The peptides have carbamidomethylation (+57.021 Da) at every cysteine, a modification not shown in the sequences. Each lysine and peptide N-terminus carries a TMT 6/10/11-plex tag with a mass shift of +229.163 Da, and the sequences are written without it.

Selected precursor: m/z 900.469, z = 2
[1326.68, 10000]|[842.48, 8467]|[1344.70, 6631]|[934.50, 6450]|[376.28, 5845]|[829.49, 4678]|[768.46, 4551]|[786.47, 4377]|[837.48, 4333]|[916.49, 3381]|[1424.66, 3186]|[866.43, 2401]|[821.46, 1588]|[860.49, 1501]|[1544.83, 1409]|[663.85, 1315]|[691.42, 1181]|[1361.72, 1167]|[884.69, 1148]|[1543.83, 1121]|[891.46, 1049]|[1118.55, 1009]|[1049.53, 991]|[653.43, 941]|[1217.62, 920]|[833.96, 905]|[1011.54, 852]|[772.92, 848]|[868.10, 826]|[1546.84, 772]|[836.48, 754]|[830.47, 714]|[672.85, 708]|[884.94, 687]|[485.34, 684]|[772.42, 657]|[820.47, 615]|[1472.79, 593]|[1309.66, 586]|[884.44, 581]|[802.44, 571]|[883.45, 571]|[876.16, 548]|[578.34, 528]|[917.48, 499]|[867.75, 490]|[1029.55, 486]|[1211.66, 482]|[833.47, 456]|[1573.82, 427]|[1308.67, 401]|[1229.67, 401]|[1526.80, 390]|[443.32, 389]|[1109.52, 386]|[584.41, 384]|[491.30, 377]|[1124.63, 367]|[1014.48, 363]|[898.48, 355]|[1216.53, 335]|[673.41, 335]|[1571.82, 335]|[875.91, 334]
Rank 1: VRVS[+79.9663]DNELSDK [99%]
Modifications: phosphorylation on S4
Elemental formula: C67[13C]8H129N18[15N]2O28P
Backbone bonds with an ion: 8 of 10
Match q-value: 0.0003
Organism: Plasmodium falciparum
Neutral mass: 1798.923 Da
Order not fixed by the main ion series: V1-R2, N6-E7
Peak annotations:
mz,ion
376.28,y1
485.34,b2
491.30,y2
578.34,y3
584.41,b3
653.43,b4-H3PO4
663.85,b10-H3PO4++
673.41,y4-H2O
691.42,y4
768.46,b5-H3PO4
866.43,b5
891.46,p-H2O++
916.49,y6-H2O
917.48,y6-NH3
934.50,y6
1011.54,b7-H3PO4
1049.53,y7
1109.52,b7
1118.55,y8-H3PO4
1124.63,b8-H3PO4
1211.66,b9-H3PO4
1216.53,y8
1217.62,y9-H3PO4
1326.68,b10-H3PO4
1424.66,b10

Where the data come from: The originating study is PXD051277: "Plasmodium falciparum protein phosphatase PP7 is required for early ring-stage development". The sample originates from Plasmodium falciparum 3D7. Sample details: strain: 3D7 DiCre PP7-HA:loxP; material: schizonts (saponin-lysed parasite pellet); medium: RPMI 1640 with Albumax II in human erythrocytes; extract: SMOAC phosphopeptide enrichment, basic reversed-phase fractionation; tmt channels: vehicle (DMSO) vs rapamycin-induced PP7 disruption, 5 each; fraction: fraction 4. Proteins were digested with trypsin. Mass spectrometer Orbitrap Eclipse, fragmentation CID.